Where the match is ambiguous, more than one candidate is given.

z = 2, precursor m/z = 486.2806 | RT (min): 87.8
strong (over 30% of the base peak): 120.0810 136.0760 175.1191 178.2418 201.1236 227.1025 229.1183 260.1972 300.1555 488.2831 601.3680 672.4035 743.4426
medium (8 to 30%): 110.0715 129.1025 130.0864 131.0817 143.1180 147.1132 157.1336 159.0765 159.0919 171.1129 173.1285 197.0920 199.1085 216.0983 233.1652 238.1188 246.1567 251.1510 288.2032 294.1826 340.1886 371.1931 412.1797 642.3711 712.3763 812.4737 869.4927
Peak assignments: y1 +R (175.1191) | y2 +A (246.1567) | y4 +LE (488.2831) | y5 +I (601.3680) | y6 +A (672.4035) | y7 +A (743.4426) | b2 +DL (229.1183) | b3 +A (300.1555) | b4 +A (371.1931) | a2 (201.1236)
Suggested sequence: DLAAILEAR (99%)
Molecular formula: C42H74N12O14
Monoisotopic mass: 970.5447 Da
Precursor error: +2.0 ppm
Intensity explained: 46%
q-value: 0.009
Precursor neutral mass: 970.547 Da

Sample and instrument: The origin of the sample is Moorella thermoacetica ATCC 39073. Sample conditions: strain: ATCC 39073. Protease: trypsin. Fragment spectra were generated by HCD and measured on Orbitrap Fusion Lumos.